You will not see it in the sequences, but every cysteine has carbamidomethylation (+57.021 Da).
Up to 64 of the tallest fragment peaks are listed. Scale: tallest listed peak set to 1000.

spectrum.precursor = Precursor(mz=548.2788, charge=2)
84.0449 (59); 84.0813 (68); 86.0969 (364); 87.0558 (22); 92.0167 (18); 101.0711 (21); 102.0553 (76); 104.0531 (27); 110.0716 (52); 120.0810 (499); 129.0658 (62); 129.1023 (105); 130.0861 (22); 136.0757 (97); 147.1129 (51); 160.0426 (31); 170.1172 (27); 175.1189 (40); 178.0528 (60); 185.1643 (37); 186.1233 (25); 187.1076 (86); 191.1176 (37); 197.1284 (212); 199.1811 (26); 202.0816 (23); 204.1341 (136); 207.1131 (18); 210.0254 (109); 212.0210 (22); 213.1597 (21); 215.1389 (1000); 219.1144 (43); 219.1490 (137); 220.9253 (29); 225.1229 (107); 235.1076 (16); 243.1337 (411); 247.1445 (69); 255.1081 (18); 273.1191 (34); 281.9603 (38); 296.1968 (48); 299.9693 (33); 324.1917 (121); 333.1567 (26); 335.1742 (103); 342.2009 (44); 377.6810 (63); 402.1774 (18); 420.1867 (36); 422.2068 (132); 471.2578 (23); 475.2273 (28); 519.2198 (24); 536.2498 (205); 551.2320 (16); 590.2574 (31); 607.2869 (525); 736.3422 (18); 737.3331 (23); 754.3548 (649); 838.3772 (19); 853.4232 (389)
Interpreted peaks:
147.1129,y1
204.1341,y2
335.1742,y3
422.2068,y4
536.2498,y5
607.2869,y6
754.3548,y7
377.6810,y7^2
853.4232,y8
243.1337,b2
342.2009,b3
129.1023,y1-18
130.0861,y1-17
186.1233,y2-18
187.1076,y2-17
519.2198,y5-17
590.2574,y6-17
736.3422,y7-18
737.3331,y7-17
225.1229,b2-18
324.1917,b3-18
471.2578,b4-18
102.0553,a1
215.1389,a2
185.1643,internal-IV-28
191.1176,internal-FA-28
202.0816,internal-NS
213.1597,internal-IV
219.1144,internal-FA
219.1490,internal-VF-28
247.1445,internal-VF
255.1081,internal-ANS-18
273.1191,internal-ANS
333.1567,internal-FAN
420.1867,internal-FANS
84.0449,Imm-E-18
84.0813,Imm-K-17
86.0969,Imm-L/I
87.0558,Imm-N
104.0531,Imm-M
120.0810,Imm-F
Putative peptide: EIVFANSMGK
ID confidence: almost certain
Competing matches: none close
Modified residues: none
Elemental formula: C48H78N12O15S
Cleavages seen: 8 of 9
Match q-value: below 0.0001
Protein match: Retroviral-like aspartic protease 1 (ASPRV1, Q53RT3)
Species: Homo sapiens
Neutral mass: 1094.543 Da
Stretches of unproven order: E1-I2

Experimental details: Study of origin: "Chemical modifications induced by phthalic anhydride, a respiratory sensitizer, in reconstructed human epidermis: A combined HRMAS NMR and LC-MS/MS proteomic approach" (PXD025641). Taxon: Homo sapiens. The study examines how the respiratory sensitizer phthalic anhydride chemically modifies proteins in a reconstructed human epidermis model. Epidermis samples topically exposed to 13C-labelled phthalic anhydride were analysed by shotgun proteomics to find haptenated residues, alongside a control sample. Sample details: material: reconstructed human epidermis. The digesting enzyme was trypsin. Spectrometer: Q Exactive HF.